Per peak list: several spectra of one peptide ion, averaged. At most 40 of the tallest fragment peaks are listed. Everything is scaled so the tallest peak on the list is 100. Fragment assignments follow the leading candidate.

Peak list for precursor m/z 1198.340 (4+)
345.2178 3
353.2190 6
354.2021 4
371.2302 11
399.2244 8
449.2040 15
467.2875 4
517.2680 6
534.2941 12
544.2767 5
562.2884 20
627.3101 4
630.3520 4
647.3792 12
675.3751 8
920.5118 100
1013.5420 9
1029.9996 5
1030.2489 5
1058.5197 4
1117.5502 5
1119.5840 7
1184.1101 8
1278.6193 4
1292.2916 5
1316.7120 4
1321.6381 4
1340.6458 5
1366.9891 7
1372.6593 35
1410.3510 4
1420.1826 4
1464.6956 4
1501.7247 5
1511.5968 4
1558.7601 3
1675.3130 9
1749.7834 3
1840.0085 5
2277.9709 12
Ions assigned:
1840.0085 → y17
920.5118 → y17^2
1119.5840 → y21^2
1184.1101 → y22^2 +E
1420.1826 → y27^2
1501.7247 → y28^2 +Y
1675.3130 → y31^2 +PHL
1292.2916 → y36^3
1372.6593 → y39^3 +PGS
1410.3510 → y40^3 +L
1464.6956 → y41^3 +Y
399.2244 → b4
562.2884 → b5 +Y
675.3751 → b6 +L
1013.5420 → b10
544.2767 → b5-H2O
1117.5502 → b21-H2O^2
371.2302 → a4
534.2941 → a5
647.3792 → a6
449.2040 → int(DGIY)
Rank 1: LDGIYLPGSPSNVQPHLYGENGDEPDADPGRDLLSMAIINAALER
Estimated confidence: probable, 90%
PTMs: none | Cleavages seen: 11 of 44 | Organism: Escherichia coli

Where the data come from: Sample from Escherichia coli. MS2 fragmentation method: HCD.